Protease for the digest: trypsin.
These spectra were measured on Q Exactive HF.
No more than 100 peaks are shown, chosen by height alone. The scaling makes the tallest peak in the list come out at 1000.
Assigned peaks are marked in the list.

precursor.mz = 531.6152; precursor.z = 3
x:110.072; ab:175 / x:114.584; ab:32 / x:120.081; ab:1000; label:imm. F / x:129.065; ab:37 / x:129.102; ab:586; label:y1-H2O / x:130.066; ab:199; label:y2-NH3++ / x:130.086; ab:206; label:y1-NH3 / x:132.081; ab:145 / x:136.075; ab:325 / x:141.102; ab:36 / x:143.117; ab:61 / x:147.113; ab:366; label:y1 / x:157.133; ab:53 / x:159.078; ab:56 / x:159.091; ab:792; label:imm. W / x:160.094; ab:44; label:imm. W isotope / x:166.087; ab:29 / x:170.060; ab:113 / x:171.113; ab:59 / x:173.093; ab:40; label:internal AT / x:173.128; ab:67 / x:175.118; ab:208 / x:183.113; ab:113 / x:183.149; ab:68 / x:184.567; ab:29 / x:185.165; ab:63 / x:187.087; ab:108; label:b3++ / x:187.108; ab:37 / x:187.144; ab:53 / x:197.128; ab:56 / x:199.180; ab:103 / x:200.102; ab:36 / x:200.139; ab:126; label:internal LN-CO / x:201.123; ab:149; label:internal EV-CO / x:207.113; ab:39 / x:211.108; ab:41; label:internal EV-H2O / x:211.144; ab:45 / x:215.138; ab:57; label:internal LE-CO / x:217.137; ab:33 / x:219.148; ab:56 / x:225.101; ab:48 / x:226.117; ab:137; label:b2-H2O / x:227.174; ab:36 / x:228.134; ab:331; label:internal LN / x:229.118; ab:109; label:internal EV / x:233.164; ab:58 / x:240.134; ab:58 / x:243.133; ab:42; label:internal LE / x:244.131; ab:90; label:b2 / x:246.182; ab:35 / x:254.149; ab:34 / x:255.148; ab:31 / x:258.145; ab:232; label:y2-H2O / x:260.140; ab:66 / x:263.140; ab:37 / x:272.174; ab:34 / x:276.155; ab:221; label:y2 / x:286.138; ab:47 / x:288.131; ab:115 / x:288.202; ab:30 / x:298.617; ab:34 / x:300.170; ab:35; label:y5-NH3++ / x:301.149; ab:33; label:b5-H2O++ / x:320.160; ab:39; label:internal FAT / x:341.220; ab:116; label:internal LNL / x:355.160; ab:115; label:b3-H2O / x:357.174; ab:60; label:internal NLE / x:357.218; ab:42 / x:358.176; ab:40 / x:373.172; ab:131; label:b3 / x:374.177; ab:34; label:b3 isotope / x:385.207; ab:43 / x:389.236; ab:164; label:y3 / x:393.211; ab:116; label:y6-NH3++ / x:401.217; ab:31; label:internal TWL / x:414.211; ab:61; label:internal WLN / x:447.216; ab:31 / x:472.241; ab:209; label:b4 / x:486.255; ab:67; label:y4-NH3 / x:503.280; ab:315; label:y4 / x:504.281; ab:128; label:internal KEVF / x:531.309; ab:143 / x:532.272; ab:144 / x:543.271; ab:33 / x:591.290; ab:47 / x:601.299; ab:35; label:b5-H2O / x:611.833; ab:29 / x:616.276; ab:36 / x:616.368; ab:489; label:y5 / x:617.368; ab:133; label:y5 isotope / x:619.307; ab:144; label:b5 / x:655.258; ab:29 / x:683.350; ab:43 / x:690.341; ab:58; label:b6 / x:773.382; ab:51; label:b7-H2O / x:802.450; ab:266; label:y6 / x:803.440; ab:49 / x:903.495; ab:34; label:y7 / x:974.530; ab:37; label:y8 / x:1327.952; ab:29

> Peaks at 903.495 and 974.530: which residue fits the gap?
The peaks are 71.035 apart, matching alanine (A) with residue mass 71.037.

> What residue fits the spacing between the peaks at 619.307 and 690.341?
gap=71.034; residue=alanine (A); residue mass=71.037

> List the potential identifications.
DKEVFATWLNLEK (prob. 0.99)